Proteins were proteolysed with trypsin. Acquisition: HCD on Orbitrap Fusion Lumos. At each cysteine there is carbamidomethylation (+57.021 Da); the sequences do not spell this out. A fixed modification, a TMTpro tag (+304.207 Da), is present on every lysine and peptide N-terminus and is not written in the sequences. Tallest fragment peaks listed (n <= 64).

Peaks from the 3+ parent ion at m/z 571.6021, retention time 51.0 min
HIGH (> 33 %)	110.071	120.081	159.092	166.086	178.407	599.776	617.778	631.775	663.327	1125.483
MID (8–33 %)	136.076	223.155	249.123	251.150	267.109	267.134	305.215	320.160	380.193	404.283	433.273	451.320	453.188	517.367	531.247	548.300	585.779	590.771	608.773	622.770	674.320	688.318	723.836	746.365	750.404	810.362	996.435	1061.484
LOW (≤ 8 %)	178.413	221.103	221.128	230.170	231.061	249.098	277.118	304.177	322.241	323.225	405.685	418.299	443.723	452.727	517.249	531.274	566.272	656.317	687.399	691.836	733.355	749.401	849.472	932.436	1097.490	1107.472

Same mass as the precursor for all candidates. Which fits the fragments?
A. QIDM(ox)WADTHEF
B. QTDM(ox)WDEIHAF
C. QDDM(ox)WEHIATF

QDDM(ox)WEHIATF, option C. b and y ion matches: 3 for A, 3 for B and 11 for C.

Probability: 0.99
Fragment matches:
110.071: immonium H
120.081: immonium F
159.092: immonium W
166.086: y1
223.155: internal HI-CO
231.061: internal DD
249.098: internal EH-H2O
249.123: y2-H2O
251.150: internal HI
267.109: internal EH
267.134: y2
305.215: tag ion
320.160: y3-H2O
380.193: internal EHI
433.273: b1
453.188: internal WEH
531.274: b2-NH3
548.300: b2
566.272: internal WEHI
622.770: b7-H2O²⁺
631.775: b7²⁺
663.327: b3
688.318: b8²⁺
723.836: b9²⁺
746.365: b4-CH4SO
810.362: b4
996.435: b5
1061.484: b6-CH4SO
1097.490: a6
1107.472: b6-H2O
1125.483: b6